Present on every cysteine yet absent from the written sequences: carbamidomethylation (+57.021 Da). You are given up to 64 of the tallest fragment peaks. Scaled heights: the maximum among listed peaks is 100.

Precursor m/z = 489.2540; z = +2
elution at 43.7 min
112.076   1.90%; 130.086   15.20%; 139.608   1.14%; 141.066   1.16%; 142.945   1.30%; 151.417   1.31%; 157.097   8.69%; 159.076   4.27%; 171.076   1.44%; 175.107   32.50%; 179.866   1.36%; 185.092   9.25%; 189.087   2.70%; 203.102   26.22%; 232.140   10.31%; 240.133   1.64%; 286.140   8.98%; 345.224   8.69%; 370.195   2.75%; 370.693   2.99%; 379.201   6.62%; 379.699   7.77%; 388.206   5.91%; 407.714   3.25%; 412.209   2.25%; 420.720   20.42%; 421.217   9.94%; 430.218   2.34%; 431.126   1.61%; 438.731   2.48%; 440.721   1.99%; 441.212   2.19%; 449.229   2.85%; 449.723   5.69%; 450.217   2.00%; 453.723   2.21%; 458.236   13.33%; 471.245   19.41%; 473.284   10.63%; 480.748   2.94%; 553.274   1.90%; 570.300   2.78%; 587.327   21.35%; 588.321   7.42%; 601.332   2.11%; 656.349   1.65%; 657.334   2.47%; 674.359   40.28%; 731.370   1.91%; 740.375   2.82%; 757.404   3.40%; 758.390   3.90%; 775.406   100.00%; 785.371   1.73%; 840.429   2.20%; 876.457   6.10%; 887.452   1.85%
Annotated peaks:
- 232.140: y2 +GR
- 345.224: y3 +L
- 473.284: y4 +Q
- 587.327: y5 +N
- 674.359: y6 +S
- 775.406: y7 +T
- 388.206: y7++
- 876.457: y8 +T
- 438.731: y8++
- 203.102: b2 +TT
- 570.300: y5-NH3
- 656.349: y6-H2O
- 657.334: y6-NH3
- 379.201: y7-H2O++
- 430.218: y8-NH3++
- 185.092: b2-H2O
- 286.140: b3-H2O
- 175.107: a2
- 171.076: internal-TS-H2O
- 189.087: internal-TS
Peptide: TTTSNQLGR (almost certain)
Modified residues: none
Chemical formula: C38H68N14O16
Calculated mass: 976.4938 Da
Intensity explained: 64%
Bond coverage: 7 of 8
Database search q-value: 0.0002
Protein: cytochrome-c oxidase (ctaC2, A0A0D8FR91)
Protein positions: 220-228
Protein's organism: Ferrimicrobium acidiphilum
Neutral mass: 976.493 Da
Order taken from the database: G8-R9

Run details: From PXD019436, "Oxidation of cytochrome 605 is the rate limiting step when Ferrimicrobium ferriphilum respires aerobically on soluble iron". Organism of origin: Ferrimicrobium acidiphilum DSM 19497. The sample: strain: DSM 19497; material: cells. The digestion used trypsin. MS2 spectra: HCD, acquired on Orbitrap Fusion.